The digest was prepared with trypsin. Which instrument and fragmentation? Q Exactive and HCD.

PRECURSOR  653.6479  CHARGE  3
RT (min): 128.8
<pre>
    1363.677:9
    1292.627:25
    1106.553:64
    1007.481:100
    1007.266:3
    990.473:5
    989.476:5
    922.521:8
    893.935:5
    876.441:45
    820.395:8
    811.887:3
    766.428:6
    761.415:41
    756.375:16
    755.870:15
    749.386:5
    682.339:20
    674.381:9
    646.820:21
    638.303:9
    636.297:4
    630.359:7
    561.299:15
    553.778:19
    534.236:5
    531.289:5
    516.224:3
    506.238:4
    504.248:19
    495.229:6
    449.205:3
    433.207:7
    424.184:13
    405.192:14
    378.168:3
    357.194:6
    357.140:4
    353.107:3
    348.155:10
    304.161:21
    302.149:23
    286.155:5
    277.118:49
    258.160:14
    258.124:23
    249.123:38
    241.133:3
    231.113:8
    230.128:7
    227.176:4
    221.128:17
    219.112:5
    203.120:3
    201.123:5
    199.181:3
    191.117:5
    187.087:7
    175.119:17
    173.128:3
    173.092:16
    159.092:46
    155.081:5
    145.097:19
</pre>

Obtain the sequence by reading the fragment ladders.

The precursor appears at m/z 653.6479 with charge 3+; its neutral mass is 1957.922 Da.

y series, read from the C-terminus, beginning at water plus a proton (19.018):
y1 175.119: +156.101 = R
y2 304.161: +129.042 = E
y3 433.207: +129.046 = E
y4 561.299: +128.092 = K
y5 674.381: +113.082 = L/I
y6 761.415: +87.034 = S
y7 876.441: +115.026 = D
y8 1007.481: +131.040 = M
y9 1106.553: +99.072 = V
y10 1292.627: +186.074 = W
y11 1363.677: +71.050 = A
Spacing between the final y ion and MH+: 595.25 = a stretch of undetermined residues

b series, N-terminal end first, starting from the mass of a proton (1.007):
b2 173.092: +172.085 = a mass that would fit A + T
b4 449.205: +276.113 = a mass that would fit E + F

Across the two ladders, b 449.205 to the complement of y 1363.677: 147.05 = F

These singly charged ions give only part of the sequence: <172.085><276.113>FAWVMDSLKEER. Any L could be I.

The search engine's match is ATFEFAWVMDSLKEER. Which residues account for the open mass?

172.085: AT, 172.085 by calculation
276.113: FE, 276.111 by calculation
Total: 1957.924 Da calculated, 1957.922 Da from the precursor.

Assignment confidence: 0.99
Fragment matches: a2 145.097; b2-H2O 155.081; immonium W 159.092; b2 173.092; int. SL-CO 173.128; y1 175.119; int. FA-CO 191.117; int. SL 201.123; int. FA 219.112; int. TF-CO 221.128; int. AW-CO 230.128; int. TF-H2O 231.113; int. TF 249.123; int. AW 258.124; int. FE 277.118; y2-H2O 286.155; b3-H2O 302.149; y2 304.161; int. EFA 348.155; int. AWV 357.194; int. TFE 378.168; int. FAW 405.192; int. FEF 424.184; y3 433.207; b4 449.205; y8^2 504.248; int. EFAW 534.236; y9^2 553.778; y4 561.299; y10-NH3^2 638.303; y10^2 646.820; y5 674.381; y11^2 682.339; y12^2 755.870; y12^2 M+1 756.375; y6 761.415; y13-NH3^2 811.887; y13^2 820.395; y7 876.441; y14^2 893.935; y8-H2O 989.476; y8-H2O M+1 990.473; y8 1007.481; y9 1106.553; y10 1292.627; y11 1363.677